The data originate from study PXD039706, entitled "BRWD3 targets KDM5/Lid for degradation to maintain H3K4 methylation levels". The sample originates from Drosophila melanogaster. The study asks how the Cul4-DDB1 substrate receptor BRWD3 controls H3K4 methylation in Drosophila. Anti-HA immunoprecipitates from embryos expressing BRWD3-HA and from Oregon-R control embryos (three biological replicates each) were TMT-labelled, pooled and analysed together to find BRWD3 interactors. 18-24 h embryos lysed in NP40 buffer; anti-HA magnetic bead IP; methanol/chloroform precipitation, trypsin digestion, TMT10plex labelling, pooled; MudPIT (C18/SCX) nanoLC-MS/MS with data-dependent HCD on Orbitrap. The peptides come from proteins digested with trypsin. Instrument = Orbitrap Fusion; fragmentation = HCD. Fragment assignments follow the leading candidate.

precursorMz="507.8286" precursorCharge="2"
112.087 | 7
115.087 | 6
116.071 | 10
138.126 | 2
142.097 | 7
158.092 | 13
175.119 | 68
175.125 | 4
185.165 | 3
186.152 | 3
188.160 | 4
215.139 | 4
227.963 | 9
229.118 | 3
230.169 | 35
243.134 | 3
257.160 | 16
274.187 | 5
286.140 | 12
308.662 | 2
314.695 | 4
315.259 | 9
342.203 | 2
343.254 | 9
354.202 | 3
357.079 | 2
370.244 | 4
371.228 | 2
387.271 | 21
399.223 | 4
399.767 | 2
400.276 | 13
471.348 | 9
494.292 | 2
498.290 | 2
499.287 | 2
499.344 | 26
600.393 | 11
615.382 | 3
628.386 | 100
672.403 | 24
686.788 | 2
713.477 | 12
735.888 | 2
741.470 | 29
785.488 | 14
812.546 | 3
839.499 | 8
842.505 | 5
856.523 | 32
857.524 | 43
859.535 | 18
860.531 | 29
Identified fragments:
112.087 immonium R-NH3
158.092 y1-NH3
175.119 y1
215.139 internal EI-CO
229.118 internal VE
230.169 tag ion
243.134 internal EI
257.160 y2-NH3
274.187 y2
286.140 internal GVE
315.259 a1
342.203 internal VEI
343.254 b1
370.244 y3-NH3
387.271 y3
399.223 internal GVEI
400.276 b2
471.348 a3
499.287 y4-NH3
499.344 b3
600.393 a4
615.382 y5
628.386 b4
672.403 y6
713.477 a5
741.470 b5
Candidate peptides:
* (+229.16)-LGVEIVR (confidence 0.99)
Modified residues: a TMT 6/10/11-plex tag on the N-terminus; Calculated mass: 1013.6436 Da; Cleavages seen: 6 of 6; Precursor neutral mass: 1013.643 Da